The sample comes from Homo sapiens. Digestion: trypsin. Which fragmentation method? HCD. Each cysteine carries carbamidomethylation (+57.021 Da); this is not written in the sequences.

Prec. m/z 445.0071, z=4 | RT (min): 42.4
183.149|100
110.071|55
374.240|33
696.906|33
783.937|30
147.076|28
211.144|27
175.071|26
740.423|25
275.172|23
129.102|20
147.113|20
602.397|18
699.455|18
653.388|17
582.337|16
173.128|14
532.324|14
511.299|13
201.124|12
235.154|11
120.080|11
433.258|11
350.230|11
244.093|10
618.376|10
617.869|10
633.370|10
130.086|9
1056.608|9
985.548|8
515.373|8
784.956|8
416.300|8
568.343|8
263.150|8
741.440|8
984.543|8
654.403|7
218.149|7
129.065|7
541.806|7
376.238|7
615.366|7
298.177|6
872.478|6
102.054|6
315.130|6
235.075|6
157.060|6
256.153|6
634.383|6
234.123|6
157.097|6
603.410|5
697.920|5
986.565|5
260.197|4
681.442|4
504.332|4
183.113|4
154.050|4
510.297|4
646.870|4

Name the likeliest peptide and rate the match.
PLSSSAVVRNALAHVGAK [0.99]

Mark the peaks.
183.149 → a2+
110.071 → immonium H
374.240 → y4+
696.906 → y14++
783.937 → y16++
147.076 → internal SS-CO
211.144 → b2+
175.071 → internal SS
740.423 → y15++
275.172 → y3+
129.102 → y1-H2O+
147.113 → y1+
653.388 → y13++
582.337 → y6+
511.299 → y5+
201.124 → y2-NH3+
618.376 → y12++ isotope
617.869 → y12++
130.086 → y1-NH3+
568.343 → y11++
218.149 → y2+
129.065 → internal GA
541.806 → b11++
298.177 → b3+
157.060 → internal SS-H2O
256.153 → y5++
157.097 → internal VG
510.297 → y10-NH3++

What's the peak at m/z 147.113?
The identity of the m/z 147.113 peak is y1+: the last residue (K), charge 1+.